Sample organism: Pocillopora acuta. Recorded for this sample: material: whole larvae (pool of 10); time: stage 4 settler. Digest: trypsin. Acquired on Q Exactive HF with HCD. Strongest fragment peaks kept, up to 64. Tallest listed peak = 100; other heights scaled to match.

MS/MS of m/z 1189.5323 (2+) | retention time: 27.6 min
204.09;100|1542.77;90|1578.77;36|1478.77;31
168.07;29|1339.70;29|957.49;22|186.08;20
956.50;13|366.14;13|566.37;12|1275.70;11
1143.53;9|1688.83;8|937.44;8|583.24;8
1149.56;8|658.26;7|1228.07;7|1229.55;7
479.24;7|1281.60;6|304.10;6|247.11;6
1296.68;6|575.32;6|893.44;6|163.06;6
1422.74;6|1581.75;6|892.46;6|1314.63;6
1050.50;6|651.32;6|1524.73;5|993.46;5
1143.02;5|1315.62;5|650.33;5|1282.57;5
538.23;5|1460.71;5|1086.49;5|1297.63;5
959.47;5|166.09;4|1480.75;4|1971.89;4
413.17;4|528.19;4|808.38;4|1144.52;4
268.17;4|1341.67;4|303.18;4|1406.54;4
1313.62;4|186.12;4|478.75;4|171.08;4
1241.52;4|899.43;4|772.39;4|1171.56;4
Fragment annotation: ox HexNAc at 204.09, Y1 at 1542.77, ox HexNAc-2H2O at 168.07, Y0 at 1339.70, ox HexNAc-H2O at 186.08, ox HexHexNAc at 366.14, Y1+Fuc at 1688.83, b2 at 247.11, b7 at 893.44, b5 at 651.32, b4 at 538.23, ox Hex2HexNAc at 528.19
Top candidate: VM(ox)YQIELSVN(HexNAc2Hex3Fuc1)K [0.90]
Modifications: oxidation on M2 and an N-glycan of composition HexNAc2Hex3Fuc1 on N10
Monoisotopic mass: 2377.0605 Da
Observed mass: 2377.050 Da